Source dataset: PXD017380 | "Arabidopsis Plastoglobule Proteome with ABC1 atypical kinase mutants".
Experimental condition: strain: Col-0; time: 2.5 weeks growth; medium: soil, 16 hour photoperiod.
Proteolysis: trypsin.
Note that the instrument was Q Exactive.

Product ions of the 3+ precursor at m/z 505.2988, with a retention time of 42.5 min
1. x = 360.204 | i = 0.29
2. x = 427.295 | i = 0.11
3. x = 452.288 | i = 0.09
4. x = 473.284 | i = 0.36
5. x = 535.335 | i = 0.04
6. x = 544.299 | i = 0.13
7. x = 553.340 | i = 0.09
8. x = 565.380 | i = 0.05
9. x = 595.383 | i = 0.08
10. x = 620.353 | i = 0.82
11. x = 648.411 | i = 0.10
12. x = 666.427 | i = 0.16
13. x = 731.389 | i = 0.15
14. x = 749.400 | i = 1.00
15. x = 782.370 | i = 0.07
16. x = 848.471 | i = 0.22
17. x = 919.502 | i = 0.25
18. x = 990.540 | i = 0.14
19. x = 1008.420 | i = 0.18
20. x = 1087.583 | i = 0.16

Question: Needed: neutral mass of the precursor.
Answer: 1512.875 Da, where the mass equals 3 times (m/z − 1.00728).

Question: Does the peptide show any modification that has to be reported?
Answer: Nope.

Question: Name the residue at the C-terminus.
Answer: Arginine, written R.

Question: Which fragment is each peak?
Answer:
mz,ion
360.204,y_3+
473.284,y_4+
620.353,y_5+
749.400,y_6+
848.471,y_7+
919.502,y_8+
990.540,y_9+
1087.583,y_10+
544.299,y_10++
427.295,b_4+
595.383,b_6+
666.427,b_7+
731.389,y_6-H2O+
648.411,b_7-H2O+

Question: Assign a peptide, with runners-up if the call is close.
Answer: LVLTPAAVEFLNAR (very high, 99%)

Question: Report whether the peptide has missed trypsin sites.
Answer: No, none.